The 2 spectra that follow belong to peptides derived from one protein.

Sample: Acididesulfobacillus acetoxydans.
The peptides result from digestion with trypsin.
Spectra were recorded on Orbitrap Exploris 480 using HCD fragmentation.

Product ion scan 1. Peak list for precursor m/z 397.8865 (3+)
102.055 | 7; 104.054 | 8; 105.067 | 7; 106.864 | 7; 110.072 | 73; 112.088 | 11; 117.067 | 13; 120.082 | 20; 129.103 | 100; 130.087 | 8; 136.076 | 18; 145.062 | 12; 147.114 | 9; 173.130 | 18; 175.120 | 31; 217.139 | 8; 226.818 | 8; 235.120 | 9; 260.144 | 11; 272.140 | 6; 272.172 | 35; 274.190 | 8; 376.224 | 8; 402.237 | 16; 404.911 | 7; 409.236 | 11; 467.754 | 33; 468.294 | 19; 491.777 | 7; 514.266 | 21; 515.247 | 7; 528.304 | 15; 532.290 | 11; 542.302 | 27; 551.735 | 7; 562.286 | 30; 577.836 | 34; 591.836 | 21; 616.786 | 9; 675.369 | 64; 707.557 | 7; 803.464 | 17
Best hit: GSIMKLGEASAK (prob. 99%)
Annotated peaks: 102.06 immonium E, 104.05 immonium M, 117.07 a2, 129.10 y1-H2O, 130.09 y1-NH3, 145.06 b2, 147.11 y1, 376.22 y4, 402.24 y8++, 467.75 y9++, 514.27 b11-H2O++, 562.29 y6, 675.37 y7, 803.46 y8

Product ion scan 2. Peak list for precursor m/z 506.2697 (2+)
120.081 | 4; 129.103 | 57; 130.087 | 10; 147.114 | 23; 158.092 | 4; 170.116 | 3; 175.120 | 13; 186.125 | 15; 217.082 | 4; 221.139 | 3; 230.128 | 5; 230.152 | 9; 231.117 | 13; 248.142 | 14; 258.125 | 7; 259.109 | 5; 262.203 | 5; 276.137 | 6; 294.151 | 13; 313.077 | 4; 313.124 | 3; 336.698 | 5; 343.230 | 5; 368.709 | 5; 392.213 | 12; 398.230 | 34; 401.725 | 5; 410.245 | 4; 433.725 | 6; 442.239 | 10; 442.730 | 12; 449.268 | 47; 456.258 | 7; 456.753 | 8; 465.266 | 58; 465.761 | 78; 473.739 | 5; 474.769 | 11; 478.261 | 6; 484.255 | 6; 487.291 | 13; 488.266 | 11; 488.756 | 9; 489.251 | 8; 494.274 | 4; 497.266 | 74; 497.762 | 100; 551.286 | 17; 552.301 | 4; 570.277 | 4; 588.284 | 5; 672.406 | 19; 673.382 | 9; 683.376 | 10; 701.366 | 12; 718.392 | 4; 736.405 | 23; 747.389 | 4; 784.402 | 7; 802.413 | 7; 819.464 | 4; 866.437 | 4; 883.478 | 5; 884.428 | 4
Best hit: QFGKGSIM(+15.99)K (prob. 99%)
Annotated peaks: 120.08 immonium F, 129.10 y1-H2O, 130.09 y1-NH3, 147.11 y1, 230.15 y2-CH4SO, 248.14 a2, 258.13 b2-H2O, 259.11 b2-NH3, 276.14 b2, 294.15 y2, 368.71 y7++, 410.25 y8-CH4SO++, 433.73 y8-NH3++, 442.24 y8++, 487.29 y5-CH4SO, 494.27 y4, 497.27 parent-H2O++, 497.76 parent-NH3++, 551.29 y5, 588.28 b6-NH3, 672.41 y7-CH4SO, 701.37 b7-NH3, 718.39 b7, 736.41 y7, 866.44 y8-NH3, 883.48 y8

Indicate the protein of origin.
Protein RecA (recA, A0A8S0WQA3).

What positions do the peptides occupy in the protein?
QFGKGSIMK (20-28), GSIMKLGEASAK (24-35).

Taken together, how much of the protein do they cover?
They account for 16 of the protein's 346 residues (5%).